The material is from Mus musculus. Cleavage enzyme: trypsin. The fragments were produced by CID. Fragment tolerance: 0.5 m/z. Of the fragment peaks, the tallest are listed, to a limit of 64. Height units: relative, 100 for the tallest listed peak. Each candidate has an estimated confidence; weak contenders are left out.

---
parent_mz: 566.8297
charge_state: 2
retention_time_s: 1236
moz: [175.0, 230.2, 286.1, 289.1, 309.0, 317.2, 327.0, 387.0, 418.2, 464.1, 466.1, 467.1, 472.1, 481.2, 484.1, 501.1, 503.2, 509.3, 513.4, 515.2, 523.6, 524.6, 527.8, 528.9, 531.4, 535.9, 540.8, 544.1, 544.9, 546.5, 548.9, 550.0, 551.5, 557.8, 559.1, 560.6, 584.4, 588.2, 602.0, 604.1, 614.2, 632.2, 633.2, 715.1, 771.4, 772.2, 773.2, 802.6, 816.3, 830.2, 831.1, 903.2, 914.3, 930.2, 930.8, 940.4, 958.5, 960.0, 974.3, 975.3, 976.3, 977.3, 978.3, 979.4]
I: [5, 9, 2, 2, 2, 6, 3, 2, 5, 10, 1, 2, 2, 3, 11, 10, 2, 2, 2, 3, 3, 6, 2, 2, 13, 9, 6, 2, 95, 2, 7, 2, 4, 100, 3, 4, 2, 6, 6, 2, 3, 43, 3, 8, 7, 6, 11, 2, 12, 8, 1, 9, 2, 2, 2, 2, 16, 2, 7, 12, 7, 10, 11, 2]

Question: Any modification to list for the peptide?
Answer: Yes, this peptide has a TMT 6/10/11-plex tag on the N-terminus.

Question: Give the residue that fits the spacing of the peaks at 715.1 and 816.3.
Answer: A gap of 101.2 fits threonine (T), residue mass 101.0.

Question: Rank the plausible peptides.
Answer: [TMT6plex]-STLTPTQR, probability 99%

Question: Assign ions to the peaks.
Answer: 557.8 -> p-H2O(2+), 632.2 -> b4, 958.5 -> b7, 531.4 -> b3, 816.3 -> y7, 484.1 -> y4-NH3, 501.1 -> y4, 715.1 -> y6, 830.2 -> b6, 602.0 -> y5, 317.2 -> b1, 175.0 -> y1, 418.2 -> b2, 614.2 -> b4-H2O, 633.2 -> b4+i, 289.1 -> a1, 503.2 -> a3, 940.4 -> b7-H2O, 831.1 -> b6+i

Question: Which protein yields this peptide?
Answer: Nuclear receptor corepressor 1 (Ncor1, Q60974), residues 1526 to 1533.

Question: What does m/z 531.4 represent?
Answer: The annotation at m/z 531.4 is b3, which stands for the first 3 residues (STL), charge 1+.